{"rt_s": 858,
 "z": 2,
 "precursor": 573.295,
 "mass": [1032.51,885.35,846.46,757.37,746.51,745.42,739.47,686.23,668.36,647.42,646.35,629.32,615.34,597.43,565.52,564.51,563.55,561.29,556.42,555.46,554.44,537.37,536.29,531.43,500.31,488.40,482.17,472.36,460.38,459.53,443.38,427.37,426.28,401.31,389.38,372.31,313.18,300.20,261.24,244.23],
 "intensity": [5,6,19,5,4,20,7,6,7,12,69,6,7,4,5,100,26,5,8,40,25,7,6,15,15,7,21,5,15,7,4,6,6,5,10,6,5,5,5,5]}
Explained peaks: 244.23 [y2-NH3]; 261.24 [y2]; 300.20 [b3]; 372.31 [y3-NH3]; 389.38 [y3]; 401.31 [b4]; 460.38 [y4]; 472.36 [a5]; 482.17 [b5-H2O]; 488.40 [y9²⁺]; 500.31 [b5]; 531.43 [y5]; 564.51 [precursor-H2O²⁺]; 597.43 [b6-H2O]; 615.34 [b6]; 629.32 [y6-NH3]; 646.35 [y6]; 647.42 [y6 M+1]; 668.36 [b7-H2O]; 686.23 [b7]; 739.47 [b8-H2O]; 745.42 [y7]; 746.51 [y7 M+1]; 757.37 [b8]; 846.46 [y8]; 885.35 [b9]; 1032.51 [y10]
Top candidate: LGETVDAAQNK 99%
Mods: none
Formula: C47H80N14O19
Calculated mass: 1144.5724 Da
Intensity explained: 72%
Cleavages seen: 9 of 10
Neutral mass: 1144.575 Da
Order not fixed by the main ion series: N10-K11

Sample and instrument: Species sampled: Magallana gigas. Experimental condition: material: gill mitochondria. The protease used was trypsin. Fragmentation mode: CID. Fragment tolerance: 0.5 m/z.